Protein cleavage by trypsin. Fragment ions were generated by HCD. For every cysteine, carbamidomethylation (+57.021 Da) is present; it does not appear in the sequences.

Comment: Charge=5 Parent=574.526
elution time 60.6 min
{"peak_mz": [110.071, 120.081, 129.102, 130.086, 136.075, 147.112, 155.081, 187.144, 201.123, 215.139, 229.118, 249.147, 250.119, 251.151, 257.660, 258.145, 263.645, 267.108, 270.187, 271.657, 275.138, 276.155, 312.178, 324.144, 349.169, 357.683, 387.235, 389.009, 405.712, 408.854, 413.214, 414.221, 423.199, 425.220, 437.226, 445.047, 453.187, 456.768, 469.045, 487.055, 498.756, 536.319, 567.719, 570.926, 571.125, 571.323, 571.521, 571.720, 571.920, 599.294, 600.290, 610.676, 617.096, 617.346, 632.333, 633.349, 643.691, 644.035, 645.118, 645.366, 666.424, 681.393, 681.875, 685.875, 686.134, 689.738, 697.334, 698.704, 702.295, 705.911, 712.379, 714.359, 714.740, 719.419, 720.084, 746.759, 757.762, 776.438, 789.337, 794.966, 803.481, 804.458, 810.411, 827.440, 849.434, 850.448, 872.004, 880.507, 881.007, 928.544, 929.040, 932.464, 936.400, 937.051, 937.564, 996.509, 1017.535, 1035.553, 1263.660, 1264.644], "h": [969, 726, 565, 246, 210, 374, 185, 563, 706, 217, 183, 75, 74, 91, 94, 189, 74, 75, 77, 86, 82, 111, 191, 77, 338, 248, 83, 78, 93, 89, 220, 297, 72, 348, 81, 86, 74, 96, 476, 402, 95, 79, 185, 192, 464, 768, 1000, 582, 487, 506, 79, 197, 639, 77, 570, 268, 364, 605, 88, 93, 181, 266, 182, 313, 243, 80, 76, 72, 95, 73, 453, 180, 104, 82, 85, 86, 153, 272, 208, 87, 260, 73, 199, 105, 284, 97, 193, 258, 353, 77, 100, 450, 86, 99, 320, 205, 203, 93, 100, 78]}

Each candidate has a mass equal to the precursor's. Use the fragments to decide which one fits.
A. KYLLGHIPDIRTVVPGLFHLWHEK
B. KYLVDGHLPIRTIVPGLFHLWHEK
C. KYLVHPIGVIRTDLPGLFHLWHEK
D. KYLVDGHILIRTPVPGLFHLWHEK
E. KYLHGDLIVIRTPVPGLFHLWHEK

Answer: E
Number of matched b and y ions: 15 for A, 15 for B, 14 for C, 16 for D and 24 for E.

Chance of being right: 99%
Fragment assignments: [(110.071, "H immonium"), (120.081, "F immonium"), (129.102, "y(1)-H2O"), (130.086, "y(1)-NH3"), (136.075, "Y immonium"), (147.112, "y(1)"), (155.081, "int(PG)"), (201.123, "int(DL-CO)"), (229.118, "int(DL)"), (251.151, "int(LH)"), (258.145, "y(2)-H2O"), (267.108, "int(HE)"), (271.657, "b(4)++"), (275.138, "b(2)-NH3"), (276.155, "y(2)"), (324.144, "int(WH)"), (349.169, "b(6)-NH3++"), (357.683, "b(6)++"), (387.235, "b(3)-H2O"), (405.712, "b(7)-NH3++"), (413.214, "y(3)"), (414.221, "b(7)++"), (423.199, "int(LHGD)"), (425.220, "y(6)++"), (437.226, "int(HLW)"), (453.187, "int(WHE)"), (498.756, "y(7)++"), (570.926, "prec-H2O^5"), (571.125, "prec-NH3^5"), (571.323, "prec-NH3^5 M+1"), (571.521, "prec-NH3^5 M+2"), (571.720, "prec-NH3^5 M+3"), (599.294, "y(4)"), (610.676, "y(15)+++"), (632.333, "y(10)++"), (643.691, "y(16)+++"), (681.393, "y(17)+++"), (681.875, "y(11)++"), (697.334, "b(6)-NH3"), (712.379, "y(5)"), (714.359, "b(6)"), (776.438, "y(20)+++"), (794.966, "b(14)-NH3++"), (803.481, "b(14)++"), (810.411, "b(7)-NH3"), (827.440, "b(7)"), (849.434, "y(6)"), (850.448, "y(14)-NH3++"), (872.004, "b(16)-NH3++"), (880.507, "b(16)++"), (881.007, "b(16)++ M+1"), (928.544, "b(17)-NH3++"), (929.040, "b(17)-NH3++ M+1"), (937.051, "b(17)++"), (996.509, "y(7)"), (1263.660, "y(10)")]